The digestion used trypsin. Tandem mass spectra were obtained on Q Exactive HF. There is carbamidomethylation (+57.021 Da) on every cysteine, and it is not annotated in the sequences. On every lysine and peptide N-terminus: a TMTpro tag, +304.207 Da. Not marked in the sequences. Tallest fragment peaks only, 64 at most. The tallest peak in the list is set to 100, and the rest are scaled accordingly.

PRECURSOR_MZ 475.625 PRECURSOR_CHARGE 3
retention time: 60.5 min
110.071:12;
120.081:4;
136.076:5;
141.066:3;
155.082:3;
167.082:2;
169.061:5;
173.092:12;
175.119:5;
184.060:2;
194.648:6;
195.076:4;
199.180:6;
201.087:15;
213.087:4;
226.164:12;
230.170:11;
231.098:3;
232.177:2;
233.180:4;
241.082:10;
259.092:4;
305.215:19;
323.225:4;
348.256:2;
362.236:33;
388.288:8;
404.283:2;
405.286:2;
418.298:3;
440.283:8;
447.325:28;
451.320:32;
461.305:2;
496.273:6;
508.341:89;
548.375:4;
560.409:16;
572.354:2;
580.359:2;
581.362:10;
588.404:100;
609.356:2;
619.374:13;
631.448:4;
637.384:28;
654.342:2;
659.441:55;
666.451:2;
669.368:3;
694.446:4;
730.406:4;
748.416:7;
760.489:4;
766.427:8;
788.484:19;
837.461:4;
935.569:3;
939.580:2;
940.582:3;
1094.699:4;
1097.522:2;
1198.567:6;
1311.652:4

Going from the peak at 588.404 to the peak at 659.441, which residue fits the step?
Gap: 71.037 | Match: alanine (A) | Residue mass: 71.037

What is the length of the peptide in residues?
Its length is 8 residues.

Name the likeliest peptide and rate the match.
GLIAEEGK [90%] / VIAAEGEK [5%]
More than one sequence is compatible with the scan.

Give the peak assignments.
173.092 int(AE-CO) | 201.087 int(AE) | 226.164 y1^2+ | 231.098 int(EE-CO) | 241.082 int(EE-H2O) | 259.092 int(EE) | 305.215 tag ion | 362.236 b1 | 447.325 a2 | 451.320 y1 | 508.341 y2 | 560.409 a3 | 588.404 b3 | 619.374 y3-H2O | 631.448 a4 | 637.384 y3 | 659.441 b4 | 748.416 y4-H2O | 760.489 a5 | 766.427 y4 | 788.484 b5 | 837.461 y5

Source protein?
TBC1 domain family member 8B (Tbc1d8b, A0A0G2K9M5), residues 121 to 128.

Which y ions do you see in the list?
y1, y2, y3, y4 and y5.

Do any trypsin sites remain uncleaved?
None present.

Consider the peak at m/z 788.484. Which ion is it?
Ion b5 is the peak at m/z 788.484: the first 5 residues (GLIAE), charge 1+.